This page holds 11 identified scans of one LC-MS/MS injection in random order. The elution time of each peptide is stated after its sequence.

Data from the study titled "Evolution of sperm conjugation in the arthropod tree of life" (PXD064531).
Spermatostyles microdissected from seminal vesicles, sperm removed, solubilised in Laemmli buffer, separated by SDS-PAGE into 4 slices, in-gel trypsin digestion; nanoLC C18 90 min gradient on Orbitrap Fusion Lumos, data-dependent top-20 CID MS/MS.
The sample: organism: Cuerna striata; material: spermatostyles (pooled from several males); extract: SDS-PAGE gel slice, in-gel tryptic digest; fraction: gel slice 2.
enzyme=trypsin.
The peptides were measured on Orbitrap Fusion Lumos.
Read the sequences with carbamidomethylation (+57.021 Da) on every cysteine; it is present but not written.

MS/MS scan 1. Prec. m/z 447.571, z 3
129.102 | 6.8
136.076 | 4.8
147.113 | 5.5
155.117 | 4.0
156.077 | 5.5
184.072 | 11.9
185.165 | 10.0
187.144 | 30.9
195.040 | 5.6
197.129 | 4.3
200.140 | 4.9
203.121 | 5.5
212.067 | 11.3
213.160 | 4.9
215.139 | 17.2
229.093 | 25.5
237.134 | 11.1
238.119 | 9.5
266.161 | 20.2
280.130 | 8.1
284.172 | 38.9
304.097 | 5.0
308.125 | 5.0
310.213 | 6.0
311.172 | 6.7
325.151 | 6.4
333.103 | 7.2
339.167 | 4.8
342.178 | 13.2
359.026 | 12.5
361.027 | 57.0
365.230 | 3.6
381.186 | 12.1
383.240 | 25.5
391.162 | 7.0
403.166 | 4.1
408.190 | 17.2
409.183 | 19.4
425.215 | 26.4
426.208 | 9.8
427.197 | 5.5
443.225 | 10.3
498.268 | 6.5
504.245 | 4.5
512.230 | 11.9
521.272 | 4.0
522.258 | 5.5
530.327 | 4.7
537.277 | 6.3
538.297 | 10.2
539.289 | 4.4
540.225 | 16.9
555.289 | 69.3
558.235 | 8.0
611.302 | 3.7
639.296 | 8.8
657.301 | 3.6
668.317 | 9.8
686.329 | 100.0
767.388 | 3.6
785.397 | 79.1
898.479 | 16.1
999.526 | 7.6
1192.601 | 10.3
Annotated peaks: 129.10 y1-H2O+ | 147.11 y1+ | 185.17 int IV-CO | 187.14 int LT-CO | 197.13 int LT-H2O | 212.07 b2-NH3+ | 213.16 int IV | 215.14 int LT | 229.09 b2+ | 237.13 int VH | 266.16 y2-H2O+ | 284.17 y2+ | 304.10 int MGD | 325.15 b3-NH3+ | 342.18 b3+ | 365.23 y3-H2O+ | 383.24 y3+ | 403.17 int VMGD | 409.18 int GDVH | 425.22 b4-H2O+ | 443.23 b4+ | 498.27 y4+ | 537.28 y5-H2O+ | 538.30 b5-H2O+ | 555.29 y5+ | 668.32 y6-H2O+ | 686.33 y6+ | 767.39 y7-H2O+ | 785.40 y7+ | 898.48 y8+ | 999.53 y9+
Matches:
1. NNLTIVMGDVHK | 99%
Recorded at 62.0 min

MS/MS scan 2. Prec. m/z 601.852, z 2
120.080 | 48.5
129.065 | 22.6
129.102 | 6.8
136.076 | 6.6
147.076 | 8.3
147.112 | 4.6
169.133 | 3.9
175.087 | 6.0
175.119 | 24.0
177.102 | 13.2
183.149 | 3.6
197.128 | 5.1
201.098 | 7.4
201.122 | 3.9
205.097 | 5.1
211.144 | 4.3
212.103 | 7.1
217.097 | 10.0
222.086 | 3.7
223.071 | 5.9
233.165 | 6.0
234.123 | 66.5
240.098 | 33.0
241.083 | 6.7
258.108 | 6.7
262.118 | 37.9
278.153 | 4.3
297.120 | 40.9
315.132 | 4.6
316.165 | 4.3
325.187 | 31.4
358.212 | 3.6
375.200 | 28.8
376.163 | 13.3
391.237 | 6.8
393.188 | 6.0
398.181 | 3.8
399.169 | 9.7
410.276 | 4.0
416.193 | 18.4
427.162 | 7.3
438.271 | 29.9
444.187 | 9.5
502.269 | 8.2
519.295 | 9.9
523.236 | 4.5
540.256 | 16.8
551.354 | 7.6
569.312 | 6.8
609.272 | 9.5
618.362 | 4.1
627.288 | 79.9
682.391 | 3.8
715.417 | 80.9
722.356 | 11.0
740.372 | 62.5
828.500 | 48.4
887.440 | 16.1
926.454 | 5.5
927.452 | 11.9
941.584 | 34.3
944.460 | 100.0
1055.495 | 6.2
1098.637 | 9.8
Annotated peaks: 120.08 F immonium | 129.10 y1-H2O+ | 147.11 y1+ | 234.12 a2+ | 262.12 b2+ | 278.15 y2+ | 325.19 int PVQ | 358.21 y6++ | 375.20 b3+ | 391.24 y3+ | 438.27 int LPVQ | 502.27 y4-NH3+ | 519.30 y4+ | 569.31 int PVQLM | 618.36 y5+ | 715.42 y6+ | 828.50 y7+ | 941.58 y8+
Matches:
1. NFILPVQLMK | 99%
Recorded at 98.5 min

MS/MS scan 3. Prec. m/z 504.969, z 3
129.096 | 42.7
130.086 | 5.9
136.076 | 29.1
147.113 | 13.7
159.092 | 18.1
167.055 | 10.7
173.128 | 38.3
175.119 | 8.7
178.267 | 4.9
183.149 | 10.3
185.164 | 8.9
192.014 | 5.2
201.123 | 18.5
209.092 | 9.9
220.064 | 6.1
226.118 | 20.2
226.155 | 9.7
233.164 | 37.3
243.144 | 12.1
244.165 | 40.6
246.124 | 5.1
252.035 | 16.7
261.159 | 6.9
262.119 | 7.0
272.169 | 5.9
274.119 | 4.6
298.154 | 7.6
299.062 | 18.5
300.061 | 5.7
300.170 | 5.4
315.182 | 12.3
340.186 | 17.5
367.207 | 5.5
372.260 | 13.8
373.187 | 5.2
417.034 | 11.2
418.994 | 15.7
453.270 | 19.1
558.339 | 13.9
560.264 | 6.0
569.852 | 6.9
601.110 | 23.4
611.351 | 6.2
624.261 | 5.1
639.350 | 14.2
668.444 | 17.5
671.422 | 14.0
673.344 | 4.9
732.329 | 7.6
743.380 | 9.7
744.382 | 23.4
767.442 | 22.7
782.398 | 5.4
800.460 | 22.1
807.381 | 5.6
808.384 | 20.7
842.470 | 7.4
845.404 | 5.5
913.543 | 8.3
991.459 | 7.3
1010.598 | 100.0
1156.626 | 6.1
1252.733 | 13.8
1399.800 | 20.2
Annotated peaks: 130.09 y1-NH3+ | 147.11 y1+ | 159.09 W immonium | 226.16 y2-H2O+ | 233.16 a2+ | 243.14 b4-H2O++ | 244.17 y2+ | 261.16 b2+ | 340.19 int PIE | 372.26 y3+ | 453.27 int PIEL | 558.34 y4+ | 569.85 y9++ | 639.35 int PIELW | 671.42 y5+ | 767.44 int PIELWK | 800.46 y6+ | 842.47 b7+ | 913.54 y7+ | 1010.60 y8+ | 1252.73 y10+ | 1399.80 y11+
Matches:
1. LFNKPIELWKPK | 99%
Recorded at 77.8 min

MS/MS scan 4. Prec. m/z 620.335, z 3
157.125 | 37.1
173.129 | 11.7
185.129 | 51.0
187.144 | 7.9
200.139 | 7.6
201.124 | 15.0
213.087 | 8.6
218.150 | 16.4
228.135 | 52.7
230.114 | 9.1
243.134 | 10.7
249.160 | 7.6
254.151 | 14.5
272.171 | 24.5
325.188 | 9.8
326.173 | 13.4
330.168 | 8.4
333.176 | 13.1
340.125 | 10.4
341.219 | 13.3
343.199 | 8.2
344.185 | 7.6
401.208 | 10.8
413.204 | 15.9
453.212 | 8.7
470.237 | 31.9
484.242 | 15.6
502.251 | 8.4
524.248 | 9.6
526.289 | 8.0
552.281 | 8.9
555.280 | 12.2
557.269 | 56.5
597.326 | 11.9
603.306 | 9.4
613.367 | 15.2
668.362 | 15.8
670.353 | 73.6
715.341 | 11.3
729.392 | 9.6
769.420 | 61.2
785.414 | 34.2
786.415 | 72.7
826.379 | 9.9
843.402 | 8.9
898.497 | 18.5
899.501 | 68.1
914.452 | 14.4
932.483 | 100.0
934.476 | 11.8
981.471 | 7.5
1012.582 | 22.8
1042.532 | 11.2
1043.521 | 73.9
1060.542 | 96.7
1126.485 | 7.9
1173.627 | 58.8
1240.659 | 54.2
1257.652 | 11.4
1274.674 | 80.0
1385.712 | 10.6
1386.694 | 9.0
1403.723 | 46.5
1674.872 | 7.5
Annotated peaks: 185.13 b2+ | 200.14 y2-H2O+ | 201.12 y2-NH3+ | 218.15 y2+ | 230.11 int AAS | 243.13 int LE | 325.19 b4-H2O+ | 330.17 int SLE | 333.18 y3+ | 340.13 int SHD | 343.20 b4+ | 453.21 y4-NH3+ | 470.24 y4+ | 557.27 y5+ | 668.36 b7-H2O+ | 670.35 y6+ | 769.42 y7+ | 932.48 y8+ | 1042.53 y9-H2O+ | 1043.52 y9-NH3+ | 1060.54 y9+ | 1173.63 y10+ | 1257.65 y11-NH3+ | 1274.67 y11+ | 1385.71 y12-H2O+ | 1386.69 y12-NH3+ | 1403.72 y12+ | 1674.87 y15+
Matches:
1. IAASLETIQYVLSHDAK | 99%
Recorded at 94.0 min

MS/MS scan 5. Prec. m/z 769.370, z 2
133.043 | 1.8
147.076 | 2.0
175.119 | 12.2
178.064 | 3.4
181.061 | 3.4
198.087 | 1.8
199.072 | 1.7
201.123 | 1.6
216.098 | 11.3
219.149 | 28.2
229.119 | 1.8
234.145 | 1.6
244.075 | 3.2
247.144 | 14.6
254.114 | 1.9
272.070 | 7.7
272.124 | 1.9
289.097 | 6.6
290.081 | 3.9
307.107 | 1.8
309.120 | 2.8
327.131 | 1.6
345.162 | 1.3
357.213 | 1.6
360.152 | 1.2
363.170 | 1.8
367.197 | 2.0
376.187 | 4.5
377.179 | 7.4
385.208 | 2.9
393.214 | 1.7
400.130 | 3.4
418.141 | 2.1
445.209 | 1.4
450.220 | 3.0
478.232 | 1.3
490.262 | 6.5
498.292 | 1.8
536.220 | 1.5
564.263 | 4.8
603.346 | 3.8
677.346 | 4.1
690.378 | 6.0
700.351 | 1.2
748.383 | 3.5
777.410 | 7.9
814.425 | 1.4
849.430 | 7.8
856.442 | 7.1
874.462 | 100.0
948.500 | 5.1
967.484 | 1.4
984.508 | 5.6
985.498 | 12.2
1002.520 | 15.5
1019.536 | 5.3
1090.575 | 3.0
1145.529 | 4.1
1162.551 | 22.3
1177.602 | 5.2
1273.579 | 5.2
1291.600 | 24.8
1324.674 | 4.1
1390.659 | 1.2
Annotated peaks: 133.04 C(cam) immonium | 175.12 y1+ | 201.12 int SL | 219.15 a2+ | 229.12 int VE | 247.14 b2+ | 254.11 int PSS-H2O | 272.07 int EC-H2O | 272.12 int PSS | 289.10 int CQ | 290.08 int EC | 360.15 y3-NH3+ | 376.19 b3+ | 377.18 y3+ | 385.21 int PSSL | 400.13 int ECQ-H2O | 418.14 int ECQ | 490.26 y4+ | 498.29 int PSSLL | 536.22 b4+ | 603.35 y5+ | 690.38 y6+ | 777.41 y7+ | 874.46 y8+ | 984.51 y9-H2O+ | 985.50 y9-NH3+ | 1002.52 y9+ | 1145.53 y10-NH3+ | 1162.55 y10+ | 1273.58 y11-H2O+ | 1291.60 y11+ | 1390.66 y12+
Matches:
1. FVECQPSSLLSDR | 99%
Recorded at 70.0 min

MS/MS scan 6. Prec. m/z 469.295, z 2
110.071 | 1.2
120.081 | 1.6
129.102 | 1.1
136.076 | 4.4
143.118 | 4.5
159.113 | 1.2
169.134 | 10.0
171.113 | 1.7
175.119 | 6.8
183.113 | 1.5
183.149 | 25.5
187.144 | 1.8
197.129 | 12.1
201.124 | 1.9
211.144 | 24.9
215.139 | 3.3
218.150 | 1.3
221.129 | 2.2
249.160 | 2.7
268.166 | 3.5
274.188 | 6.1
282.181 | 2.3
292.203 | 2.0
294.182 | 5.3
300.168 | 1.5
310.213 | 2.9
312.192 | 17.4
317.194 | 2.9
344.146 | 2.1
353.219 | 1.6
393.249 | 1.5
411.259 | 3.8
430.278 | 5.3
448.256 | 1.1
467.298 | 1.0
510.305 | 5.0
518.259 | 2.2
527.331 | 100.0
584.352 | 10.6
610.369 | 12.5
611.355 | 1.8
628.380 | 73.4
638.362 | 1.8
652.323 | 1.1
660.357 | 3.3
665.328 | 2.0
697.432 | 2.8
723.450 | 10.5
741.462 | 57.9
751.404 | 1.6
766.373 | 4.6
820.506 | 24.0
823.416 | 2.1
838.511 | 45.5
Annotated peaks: 169.13 a2+ | 175.12 y1+ | 183.15 int PL-CO | 187.14 int LT-CO | 197.13 b2+ | 211.14 int PL | 215.14 int LT | 282.18 int PLA | 292.20 b3-H2O+ | 294.18 int PLT-H2O | 300.17 y3-NH3+ | 310.21 b3+ | 312.19 int PLT | 317.19 y3+ | 353.22 int PLAA | 393.25 b4-H2O+ | 411.26 b4+ | 430.28 y4+ | 510.31 y5-NH3+ | 527.33 y5+ | 610.37 y6-H2O+ | 611.36 y6-NH3+ | 628.38 y6+ | 723.45 y7-H2O+ | 741.46 y7+ | 820.51 y8-H2O+ | 838.51 y8+
Matches:
1. VPLTPLAAR | 99%
Recorded at 60.9 min

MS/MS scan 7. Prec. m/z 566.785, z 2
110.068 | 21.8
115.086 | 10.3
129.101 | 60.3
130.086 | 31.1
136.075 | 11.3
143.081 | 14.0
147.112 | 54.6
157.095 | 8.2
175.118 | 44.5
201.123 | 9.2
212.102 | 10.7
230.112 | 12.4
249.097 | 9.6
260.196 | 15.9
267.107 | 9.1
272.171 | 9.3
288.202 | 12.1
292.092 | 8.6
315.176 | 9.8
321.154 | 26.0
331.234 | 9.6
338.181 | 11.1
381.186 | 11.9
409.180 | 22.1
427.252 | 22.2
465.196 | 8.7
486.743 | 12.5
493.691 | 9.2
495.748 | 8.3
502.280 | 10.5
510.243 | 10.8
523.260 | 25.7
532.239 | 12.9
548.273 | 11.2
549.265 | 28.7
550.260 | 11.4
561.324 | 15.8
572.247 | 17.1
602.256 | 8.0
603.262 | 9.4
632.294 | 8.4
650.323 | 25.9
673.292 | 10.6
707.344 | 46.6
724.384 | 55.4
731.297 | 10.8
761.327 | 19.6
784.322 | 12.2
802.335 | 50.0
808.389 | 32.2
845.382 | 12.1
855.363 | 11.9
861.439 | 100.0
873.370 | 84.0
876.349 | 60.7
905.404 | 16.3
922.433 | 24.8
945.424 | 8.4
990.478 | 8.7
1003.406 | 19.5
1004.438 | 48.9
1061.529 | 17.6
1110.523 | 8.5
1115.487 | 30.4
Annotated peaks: 115.09 a2+ | 129.10 y1-H2O+ | 130.09 y1-NH3+ | 136.08 Y immonium | 143.08 b2+ | 147.11 y1+ | 249.10 int EH-H2O | 260.20 y2+ | 267.11 int EH | 331.23 y3+ | 381.19 a4+ | 409.18 b4+ | 465.20 int YTEA | 486.74 y8-H2O++ | 495.75 y8++ | 561.32 y5+ | 572.25 b5+ | 673.29 b6+ | 724.38 y6+ | 784.32 b7-H2O+ | 802.34 b7+ | 855.36 b8-H2O+ | 861.44 y7+ | 873.37 b8+ | 990.48 y8+ | 1061.53 y9+
Matches:
1. AAEHYTEAIK | 99%
Recorded at 34.6 min

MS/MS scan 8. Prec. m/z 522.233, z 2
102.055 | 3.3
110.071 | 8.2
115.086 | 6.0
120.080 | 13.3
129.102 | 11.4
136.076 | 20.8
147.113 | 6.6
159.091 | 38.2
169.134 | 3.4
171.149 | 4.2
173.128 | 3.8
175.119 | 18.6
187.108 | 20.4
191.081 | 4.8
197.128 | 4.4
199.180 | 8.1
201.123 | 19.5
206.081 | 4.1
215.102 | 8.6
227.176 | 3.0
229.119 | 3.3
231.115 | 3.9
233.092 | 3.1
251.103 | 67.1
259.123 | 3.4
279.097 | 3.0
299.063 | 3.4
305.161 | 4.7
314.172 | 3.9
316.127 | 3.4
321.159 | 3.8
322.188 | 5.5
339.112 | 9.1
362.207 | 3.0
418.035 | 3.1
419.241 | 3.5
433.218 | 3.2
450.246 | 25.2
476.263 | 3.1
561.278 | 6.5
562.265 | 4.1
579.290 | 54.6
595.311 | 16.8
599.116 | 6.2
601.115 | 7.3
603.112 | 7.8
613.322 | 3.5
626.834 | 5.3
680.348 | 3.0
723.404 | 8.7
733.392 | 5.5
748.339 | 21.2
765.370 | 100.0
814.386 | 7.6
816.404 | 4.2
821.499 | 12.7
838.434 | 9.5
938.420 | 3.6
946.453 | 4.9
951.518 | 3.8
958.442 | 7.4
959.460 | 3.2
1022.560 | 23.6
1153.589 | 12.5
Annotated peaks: 102.06 E immonium | 120.08 F immonium | 136.08 Y immonium | 159.09 W immonium | 175.12 y1+ | 251.10 a2+ | 279.10 b2+ | 305.16 y2-NH3+ | 316.13 int WE | 322.19 y2+ | 433.22 y3-NH3+ | 450.25 y3+ | 561.28 y4-H2O+ | 562.27 y4-NH3+ | 579.29 y4+ | 748.34 y5-NH3+ | 765.37 y5+
Matches:
1. DYWEQFR | 99%
Looks chimeric with: DVVVMALDKPWHR, 3+, precursor 522.61. Ions: 215.10 b2+ | 314.17 b3+ | 595.31 y4+ | 723.40 y5+ | 838.43 y6+ | 951.52 y7+ | 1022.56 y8+ | 1153.59 y9+
Recorded at 76.9 min

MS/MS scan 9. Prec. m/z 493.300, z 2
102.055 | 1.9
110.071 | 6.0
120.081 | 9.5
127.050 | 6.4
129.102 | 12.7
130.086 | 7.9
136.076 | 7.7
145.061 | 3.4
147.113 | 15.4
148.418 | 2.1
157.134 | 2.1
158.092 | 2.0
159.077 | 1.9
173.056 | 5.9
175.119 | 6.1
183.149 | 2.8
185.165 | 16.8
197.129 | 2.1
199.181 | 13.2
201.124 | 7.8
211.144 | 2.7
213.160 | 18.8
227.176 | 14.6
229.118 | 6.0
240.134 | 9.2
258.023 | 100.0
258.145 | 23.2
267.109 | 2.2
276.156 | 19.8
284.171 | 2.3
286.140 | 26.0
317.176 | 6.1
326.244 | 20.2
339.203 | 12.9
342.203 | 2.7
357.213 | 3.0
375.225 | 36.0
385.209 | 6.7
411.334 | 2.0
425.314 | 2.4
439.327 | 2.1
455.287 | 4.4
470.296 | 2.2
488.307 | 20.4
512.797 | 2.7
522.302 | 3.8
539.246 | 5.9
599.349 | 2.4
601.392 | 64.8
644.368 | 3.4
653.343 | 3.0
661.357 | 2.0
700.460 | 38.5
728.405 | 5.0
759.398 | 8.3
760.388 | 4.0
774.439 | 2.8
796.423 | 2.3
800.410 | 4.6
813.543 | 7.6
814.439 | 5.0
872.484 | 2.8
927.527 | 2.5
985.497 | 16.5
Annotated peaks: 102.06 E immonium | 129.10 y1-H2O+ | 130.09 y1-NH3+ | 145.06 a2+ | 147.11 y1+ | 173.06 b2+ | 185.17 int LV-CO | 199.18 int LI-CO | 201.12 int DL-CO | 213.16 int LV | 227.18 int LI | 229.12 int DL | 258.15 a3+ | 276.16 y2+ | 286.14 b3+ | 326.24 int LVL | 342.20 int IVE | 357.21 y3-H2O+ | 375.23 y3+ | 385.21 b4+ | 425.31 int VLIV | 439.33 int LVLI | 455.29 int LIVE | 470.30 y4-H2O+ | 488.31 y4+ | 601.39 y5+ | 700.46 y6+ | 813.54 y7+
Matches:
1. GDLVLIVEK | 99%
Recorded at 74.0 min

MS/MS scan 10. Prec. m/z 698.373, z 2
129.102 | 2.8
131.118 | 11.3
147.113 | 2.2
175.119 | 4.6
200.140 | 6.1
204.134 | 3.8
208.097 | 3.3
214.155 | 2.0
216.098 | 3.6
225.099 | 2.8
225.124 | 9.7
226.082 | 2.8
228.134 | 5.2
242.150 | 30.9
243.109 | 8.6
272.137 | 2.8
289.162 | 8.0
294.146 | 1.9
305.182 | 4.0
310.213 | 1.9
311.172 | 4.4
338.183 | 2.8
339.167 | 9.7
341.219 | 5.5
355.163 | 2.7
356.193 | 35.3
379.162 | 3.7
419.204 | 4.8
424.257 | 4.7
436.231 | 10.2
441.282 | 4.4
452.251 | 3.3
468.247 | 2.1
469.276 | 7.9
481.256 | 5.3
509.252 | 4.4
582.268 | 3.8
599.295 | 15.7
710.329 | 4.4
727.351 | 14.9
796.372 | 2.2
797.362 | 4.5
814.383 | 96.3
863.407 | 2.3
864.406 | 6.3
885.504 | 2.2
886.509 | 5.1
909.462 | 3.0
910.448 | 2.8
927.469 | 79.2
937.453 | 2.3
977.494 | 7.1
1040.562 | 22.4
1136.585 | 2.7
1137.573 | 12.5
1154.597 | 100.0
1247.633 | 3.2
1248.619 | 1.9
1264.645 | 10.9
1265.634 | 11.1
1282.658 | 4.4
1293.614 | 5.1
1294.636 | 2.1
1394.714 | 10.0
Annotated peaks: 175.12 y1+ | 200.14 int NL-CO | 214.16 a2+ | 216.10 int SQ | 225.12 b2-NH3+ | 228.13 int NL | 242.15 b2+ | 243.11 int QN | 272.14 y3-NH3+ | 289.16 y3+ | 338.18 b3-H2O+ | 339.17 b3-NH3+ | 341.22 int NLL | 356.19 b3+ | 379.16 int SQY | 419.20 y4-NH3+ | 436.23 y4+ | 441.28 a4+ | 452.25 b4-NH3+ | 469.28 b4+ | 582.27 y5-NH3+ | 599.30 y5+ | 710.33 y6-NH3+ | 727.35 y6+ | 796.37 y7-H2O+ | 797.36 y7-NH3+ | 814.38 y7+ | 909.46 y8-H2O+ | 910.45 y8-NH3+ | 927.47 y8+ | 1040.56 y9+ | 1136.59 y10-H2O+ | 1137.57 y10-NH3+ | 1154.60 y10+ | 1264.65 y11-H2O+ | 1265.63 y11-NH3+ | 1282.66 y11+
Matches:
1. IQNLLSQYFGGR | 99%
Recorded at 93.3 min

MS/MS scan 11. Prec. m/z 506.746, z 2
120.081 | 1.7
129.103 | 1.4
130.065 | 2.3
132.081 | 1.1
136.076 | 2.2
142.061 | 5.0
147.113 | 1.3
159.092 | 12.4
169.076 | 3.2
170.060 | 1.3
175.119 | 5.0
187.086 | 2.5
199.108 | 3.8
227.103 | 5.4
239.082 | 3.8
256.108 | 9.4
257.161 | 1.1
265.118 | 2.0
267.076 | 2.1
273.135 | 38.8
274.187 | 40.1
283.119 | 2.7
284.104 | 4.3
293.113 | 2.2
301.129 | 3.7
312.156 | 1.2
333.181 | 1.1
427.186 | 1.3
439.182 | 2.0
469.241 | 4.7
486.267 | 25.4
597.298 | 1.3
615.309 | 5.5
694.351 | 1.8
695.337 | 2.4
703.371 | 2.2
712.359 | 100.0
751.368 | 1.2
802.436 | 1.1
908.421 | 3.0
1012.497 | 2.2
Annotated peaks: 159.09 W immonium | 175.12 y1+ | 199.11 int PE-CO | 227.10 int PE | 257.16 y2-NH3+ | 273.14 a2+ | 274.19 y2+ | 283.12 b2-H2O+ | 284.10 b2-NH3+ | 301.13 b2+ | 312.16 int PDV | 439.18 int PEPD | 469.24 y4-NH3+ | 486.27 y4+ | 597.30 y5-H2O+ | 615.31 y5+ | 694.35 y6-H2O+ | 695.34 y6-NH3+ | 712.36 y6+
Matches:
1. NWPEPDVR | 99%
Recorded at 59.1 min